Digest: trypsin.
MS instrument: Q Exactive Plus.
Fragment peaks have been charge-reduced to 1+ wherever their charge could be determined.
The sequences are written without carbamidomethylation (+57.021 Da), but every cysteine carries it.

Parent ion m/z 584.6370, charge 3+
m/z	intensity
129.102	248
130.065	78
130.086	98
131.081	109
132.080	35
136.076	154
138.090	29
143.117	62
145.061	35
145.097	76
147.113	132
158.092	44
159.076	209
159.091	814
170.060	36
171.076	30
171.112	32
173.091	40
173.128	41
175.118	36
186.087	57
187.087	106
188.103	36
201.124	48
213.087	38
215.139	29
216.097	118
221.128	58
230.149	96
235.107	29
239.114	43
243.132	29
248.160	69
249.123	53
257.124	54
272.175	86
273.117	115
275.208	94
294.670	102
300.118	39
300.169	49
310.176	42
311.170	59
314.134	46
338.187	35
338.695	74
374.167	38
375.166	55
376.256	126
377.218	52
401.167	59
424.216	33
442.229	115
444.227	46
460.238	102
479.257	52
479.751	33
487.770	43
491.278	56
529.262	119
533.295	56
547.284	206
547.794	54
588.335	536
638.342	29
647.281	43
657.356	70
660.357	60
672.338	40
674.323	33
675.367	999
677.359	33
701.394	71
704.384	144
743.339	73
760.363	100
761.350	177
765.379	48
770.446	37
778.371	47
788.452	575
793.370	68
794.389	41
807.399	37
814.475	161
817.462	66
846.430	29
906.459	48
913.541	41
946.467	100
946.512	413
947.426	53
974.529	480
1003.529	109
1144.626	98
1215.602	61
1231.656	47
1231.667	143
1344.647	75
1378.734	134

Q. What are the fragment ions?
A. y1 +K = 147.113; y2 +K = 275.208; y3 +T = 376.256; y4 +D = 491.278; y5 +P = 588.335; y5²⁺ = 294.670; y6 +S = 675.367; y6²⁺ = 338.187; y7 +I = 788.452; y8 +W = 974.529; y8²⁺ = 487.770; y10 +GL = 1144.626; y11 +S = 1231.667; y12 +F = 1378.734; b2 +TG = 159.076; b3 +N = 273.117; b4 +T = 374.167; b8 = 778.371; y1-H2O = 129.102; y1-NH3 = 130.086; y6-H2O = 657.356; y7-H2O = 770.446; y8-NH3²⁺ = 479.257; b7-H2O = 647.281; b8-H2O = 760.363; b8-NH3 = 761.350; b9-NH3 = 947.426; b15-H2O²⁺ = 794.389; a2 = 131.081; GL-CO internal = 143.117; SG internal = 145.061; GL internal = 171.112; IS-CO internal = 173.128; NT-CO internal = 188.103; IS internal = 201.124; PD internal = 213.087; NT internal = 216.097; TF-CO internal = 221.128; TK internal = 230.149; FS internal = 235.107; TF internal = 249.123; LW-CO internal = 272.175; SPD internal = 300.118; LW internal = 300.169; PDT internal = 314.134; SPDT internal = 401.167; PDTK internal = 442.229; SGLW internal = 444.227; imm W = 159.091

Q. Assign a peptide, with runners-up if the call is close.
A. {"TGNTFSGLWISPDTKK": 0.99}

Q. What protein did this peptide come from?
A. Uncharacterized protein (SAMN05444388_11390, A0A1M5UBV6), residues 99 to 114.

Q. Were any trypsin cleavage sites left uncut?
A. 1 skipped, after K15.

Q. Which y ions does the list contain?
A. y1, y2, y3, y4, y5, y6, y7, y8, y10, y11 and y12.

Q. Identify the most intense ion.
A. m/z: 675.367 | Ion: y6 | Description: the last 6 residues (SPDTKK), charge 1+